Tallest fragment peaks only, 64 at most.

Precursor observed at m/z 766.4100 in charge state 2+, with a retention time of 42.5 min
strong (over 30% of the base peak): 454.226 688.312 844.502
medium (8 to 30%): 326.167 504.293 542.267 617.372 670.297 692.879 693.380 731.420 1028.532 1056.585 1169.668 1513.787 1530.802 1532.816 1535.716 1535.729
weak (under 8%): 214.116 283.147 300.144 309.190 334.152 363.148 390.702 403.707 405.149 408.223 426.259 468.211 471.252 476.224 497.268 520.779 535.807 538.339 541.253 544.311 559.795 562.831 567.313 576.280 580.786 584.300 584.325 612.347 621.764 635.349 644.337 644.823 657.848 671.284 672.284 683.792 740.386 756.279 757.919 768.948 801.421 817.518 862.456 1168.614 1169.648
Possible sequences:
1. VHAPVLNIPDIQSE (confidence 99%)
Formula: C68H110N18O22; Monoisotopic mass: 1530.8042 Da; Error: +0.8 ppm; Explained intensity: 55%; Measured neutral mass: 1530.805 Da; Termini: one end was not made by the enzyme
Assigned peaks:
mz,ion
363.148,y3+
454.226,PDIQ internal
504.293,b5+
617.372,b6+
670.297,y6-H2O+
671.284,y6-NH3+
688.312,y6+
692.879,b13++
693.380,b13++ M+1
731.420,b7+
844.502,b8+
1028.532,y9+
1056.585,b10+
1169.668,b11+

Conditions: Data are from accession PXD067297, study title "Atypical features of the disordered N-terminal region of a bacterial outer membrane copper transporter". The sample was taken from Caulobacter vibrioides NA1000. Conditions of this sample: strain: NA1000; medium: PYE. Digestion was done with trypsin. The instrument in this experiment was timsTOF Pro.